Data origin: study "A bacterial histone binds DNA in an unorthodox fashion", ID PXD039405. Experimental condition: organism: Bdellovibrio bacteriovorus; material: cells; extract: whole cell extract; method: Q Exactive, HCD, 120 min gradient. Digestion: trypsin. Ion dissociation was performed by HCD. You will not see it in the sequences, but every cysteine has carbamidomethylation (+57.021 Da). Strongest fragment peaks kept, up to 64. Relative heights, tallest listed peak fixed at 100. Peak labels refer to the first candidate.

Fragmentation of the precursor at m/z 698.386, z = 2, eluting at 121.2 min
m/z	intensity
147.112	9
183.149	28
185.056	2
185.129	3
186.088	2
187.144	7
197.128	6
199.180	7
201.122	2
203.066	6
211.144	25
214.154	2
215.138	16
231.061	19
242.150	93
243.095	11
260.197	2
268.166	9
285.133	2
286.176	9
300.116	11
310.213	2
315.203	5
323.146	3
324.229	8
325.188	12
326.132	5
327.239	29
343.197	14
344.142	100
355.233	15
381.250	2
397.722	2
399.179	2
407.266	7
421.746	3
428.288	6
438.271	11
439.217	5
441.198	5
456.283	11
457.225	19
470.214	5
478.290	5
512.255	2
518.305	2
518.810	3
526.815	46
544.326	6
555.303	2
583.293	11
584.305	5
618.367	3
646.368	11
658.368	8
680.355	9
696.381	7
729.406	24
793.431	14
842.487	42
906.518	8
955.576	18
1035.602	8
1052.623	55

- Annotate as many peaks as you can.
  - y1, 147.112
- IP-CO internal, 183.149
- LA internal, 185.129
- AN internal, 186.088
- a2, 203.066
- IP internal, 211.144
- b2, 231.061
- y2, 260.197
- HF internal, 285.133
- ANH internal, 323.146
- IPL internal, 324.229
- b3-H2O, 326.132
- b3, 344.142
- NHF internal, 399.179
- y3, 407.266
- y7^2, 421.746
- b4, 441.198
- ANHF internal, 470.214
- y8^2, 478.290
- y9-NH3^2, 518.305
- y9-NH3^2 iso1, 518.810
- y9^2, 526.815
- y4, 544.326
- PLLANH internal, 646.368
- y5, 658.368
- y6, 729.406
- y7, 842.487
- y8, 955.576
- y9-NH3, 1035.602
- y9, 1052.623

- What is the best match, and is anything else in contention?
  DDIPLLANHFLK - very strong

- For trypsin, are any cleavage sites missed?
  There are none.

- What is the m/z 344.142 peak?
  Identity of m/z 344.142: b3 - the first 3 residues (DDI), charge 1+.